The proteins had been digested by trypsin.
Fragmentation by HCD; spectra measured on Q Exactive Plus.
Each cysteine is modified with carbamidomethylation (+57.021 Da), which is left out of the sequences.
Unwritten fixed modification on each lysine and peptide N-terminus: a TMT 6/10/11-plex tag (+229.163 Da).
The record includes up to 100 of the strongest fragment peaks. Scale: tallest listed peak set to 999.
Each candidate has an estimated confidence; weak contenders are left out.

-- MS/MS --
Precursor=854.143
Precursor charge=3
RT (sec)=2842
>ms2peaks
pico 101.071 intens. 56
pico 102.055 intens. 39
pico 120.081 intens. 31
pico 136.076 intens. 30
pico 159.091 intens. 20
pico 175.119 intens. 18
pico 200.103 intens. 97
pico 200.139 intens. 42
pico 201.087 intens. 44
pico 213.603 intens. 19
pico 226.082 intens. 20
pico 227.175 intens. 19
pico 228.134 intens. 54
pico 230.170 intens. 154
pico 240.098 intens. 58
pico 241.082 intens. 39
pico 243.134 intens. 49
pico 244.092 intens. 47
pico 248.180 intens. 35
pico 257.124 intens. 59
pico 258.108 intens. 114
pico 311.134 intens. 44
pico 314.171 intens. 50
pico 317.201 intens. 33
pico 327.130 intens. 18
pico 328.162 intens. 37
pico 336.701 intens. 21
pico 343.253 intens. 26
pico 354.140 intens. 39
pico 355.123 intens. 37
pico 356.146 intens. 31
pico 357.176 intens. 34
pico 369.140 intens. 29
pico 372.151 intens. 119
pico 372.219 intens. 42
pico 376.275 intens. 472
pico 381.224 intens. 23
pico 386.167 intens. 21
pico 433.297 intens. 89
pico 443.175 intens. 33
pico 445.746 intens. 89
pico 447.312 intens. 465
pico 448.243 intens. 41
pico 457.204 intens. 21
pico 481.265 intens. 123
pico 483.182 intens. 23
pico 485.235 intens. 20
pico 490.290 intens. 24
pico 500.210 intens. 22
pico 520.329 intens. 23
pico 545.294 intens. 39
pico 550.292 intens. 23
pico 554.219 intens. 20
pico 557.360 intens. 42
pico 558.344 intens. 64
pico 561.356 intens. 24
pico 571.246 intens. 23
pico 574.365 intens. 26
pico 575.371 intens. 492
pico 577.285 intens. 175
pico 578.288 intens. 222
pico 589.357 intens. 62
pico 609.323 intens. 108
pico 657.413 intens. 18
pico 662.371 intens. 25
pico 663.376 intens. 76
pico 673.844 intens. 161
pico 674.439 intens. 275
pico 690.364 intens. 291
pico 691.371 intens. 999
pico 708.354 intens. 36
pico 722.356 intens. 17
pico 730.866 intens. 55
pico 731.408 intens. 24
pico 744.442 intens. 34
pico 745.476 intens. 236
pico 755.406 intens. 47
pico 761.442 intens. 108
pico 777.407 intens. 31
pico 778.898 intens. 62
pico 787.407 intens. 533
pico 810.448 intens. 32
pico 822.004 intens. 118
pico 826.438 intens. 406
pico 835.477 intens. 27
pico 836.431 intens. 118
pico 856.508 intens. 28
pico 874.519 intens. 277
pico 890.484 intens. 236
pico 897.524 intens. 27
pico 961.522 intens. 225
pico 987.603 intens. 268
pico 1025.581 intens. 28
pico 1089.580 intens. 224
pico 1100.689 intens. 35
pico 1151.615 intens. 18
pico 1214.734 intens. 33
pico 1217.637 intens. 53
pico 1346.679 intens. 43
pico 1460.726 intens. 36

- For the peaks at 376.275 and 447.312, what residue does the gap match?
  The residue matching the gap of 71.037 is alanine (A), residue mass 71.037.

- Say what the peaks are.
  376.275 → y1 +K
447.312 → y2 +A
575.371 → y3 +Q
674.439 → y4 +V
745.476 → y5 +A
874.519 → y6 +E
987.603 → y7 +I
1100.689 → y8 +I
1214.734 → y9 +N
343.253 → b1 +L
490.290 → b2 +M[+15.9949]
589.357 → b3 +V
761.442 → b5 +TA
890.484 → b6 +E
961.522 → b7 +A
1089.580 → b8 +Q
1217.637 → b9 +Q
1346.679 → b10 +E
1460.726 → b11 +N
557.360 → y3-H2O
558.344 → y3-NH3
657.413 → y4-NH3
856.508 → y6-H2O
897.524 → b7-CH4SO
1025.581 → b8-CH4SO
314.171 → internal IEA
328.162 → internal AQQ
354.140 → internal QEN-H2O
357.176 → internal ENI
372.151 → internal QEN
386.167 → internal QQE
457.204 → internal EAQQ
485.235 → internal QENI
500.210 → internal QQEN
101.071 → imm(Q)
102.055 → imm(E)
230.170 → whole tag

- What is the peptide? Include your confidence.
  1. LM[+15.9949]VTAEAQQENIIEAVQAK, probability 0.99

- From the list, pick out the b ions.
  b1, b2, b3, b5, b6, b7, b8, b9, b10 and b11.

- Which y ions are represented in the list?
  y1, y2, y3, y4, y5, y6, y7, y8 and y9.

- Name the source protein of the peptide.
  Response regulator (DQK91_15545, A0A6P1ZEN5), residues 85 to 103.